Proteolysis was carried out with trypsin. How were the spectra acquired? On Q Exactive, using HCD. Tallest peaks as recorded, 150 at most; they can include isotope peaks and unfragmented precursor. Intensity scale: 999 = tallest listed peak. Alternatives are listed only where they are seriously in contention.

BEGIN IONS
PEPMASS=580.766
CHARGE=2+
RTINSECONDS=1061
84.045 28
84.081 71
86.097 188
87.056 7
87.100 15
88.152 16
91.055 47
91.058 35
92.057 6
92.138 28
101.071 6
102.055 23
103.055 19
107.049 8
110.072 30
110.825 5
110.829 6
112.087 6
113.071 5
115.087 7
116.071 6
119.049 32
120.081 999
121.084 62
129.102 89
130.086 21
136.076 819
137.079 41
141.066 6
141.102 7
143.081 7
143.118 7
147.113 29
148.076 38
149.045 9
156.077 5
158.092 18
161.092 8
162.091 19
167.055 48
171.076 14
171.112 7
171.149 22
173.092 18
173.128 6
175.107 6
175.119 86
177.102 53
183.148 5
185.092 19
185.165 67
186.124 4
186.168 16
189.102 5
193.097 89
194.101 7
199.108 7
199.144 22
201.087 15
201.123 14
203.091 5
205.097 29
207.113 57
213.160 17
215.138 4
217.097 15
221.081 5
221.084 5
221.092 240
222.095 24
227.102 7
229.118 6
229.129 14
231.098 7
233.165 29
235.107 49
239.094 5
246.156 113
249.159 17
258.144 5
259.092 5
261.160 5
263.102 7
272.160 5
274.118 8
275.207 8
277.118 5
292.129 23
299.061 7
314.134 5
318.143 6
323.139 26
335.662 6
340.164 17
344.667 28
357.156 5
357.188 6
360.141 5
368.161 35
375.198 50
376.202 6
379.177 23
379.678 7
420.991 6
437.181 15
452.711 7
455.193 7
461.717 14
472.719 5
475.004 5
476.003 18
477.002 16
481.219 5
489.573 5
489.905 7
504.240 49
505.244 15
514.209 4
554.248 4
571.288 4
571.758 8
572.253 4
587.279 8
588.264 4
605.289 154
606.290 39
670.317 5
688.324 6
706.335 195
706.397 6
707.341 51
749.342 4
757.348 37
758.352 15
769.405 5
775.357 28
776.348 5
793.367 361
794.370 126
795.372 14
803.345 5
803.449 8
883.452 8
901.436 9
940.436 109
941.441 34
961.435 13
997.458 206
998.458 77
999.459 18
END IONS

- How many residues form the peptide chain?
  It has 10 residues.

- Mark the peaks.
  175.119: y1 +R, 246.156: y2 +A, 375.198: y3 +E, 504.240: y4 +E, 605.289: y5 +T, 706.335: y6 +T, 793.367: y7 +S, 940.436: y8 +F, 997.458: y9 +G, 221.092: b2 +YG, 368.161: b3 +F, 455.193: b4 +S, 158.092: y1-17, 229.129: y2-17, 357.188: y3-18, 587.279: y5-18, 588.264: y5-17, 688.324: y6-18, 344.667: y6-18^2+, 775.357: y7-18, 776.348: y7-17, 461.717: y8-18^2+, 437.181: b4-18, 193.097: a2, 340.164: a3, 571.758: prec-18^2+, 173.092: int(EA-28), 177.102: int(GF-28), 201.087: int(EA), 205.097: int(GF), 207.113: int(FS-28), 217.097: int(FS-18), 231.098: int(TE), 235.107: int(FS), 259.092: int(EE), 274.118: int(GFS-18), 292.129: int(GFS), 360.141: int(TEE), 84.045: E-18 immonium, 102.055: E immonium, 112.087: R-17 immonium, 120.081: F immonium, 136.076: Y immonium, 121.084: F immonium iso1, 137.079: Y immonium iso1, 194.101: a2 iso1, 222.095: b2 iso1, 376.202: y3 iso1, 505.244: y4 iso1, 606.290: y5 iso1, 707.341: y6 iso1, 794.370: y7 iso1, 795.372: y7 iso2, 941.441: y8 iso1, 998.458: y9 iso1, 999.459: y9 iso2

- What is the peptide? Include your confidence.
  YGFSTTEEAR - confident

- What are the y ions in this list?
  y1, y2, y3, y4, y5, y6, y7, y8 and y9.

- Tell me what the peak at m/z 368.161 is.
  m/z 368.161 = b3; the first 3 residues (YGF), charge 1+.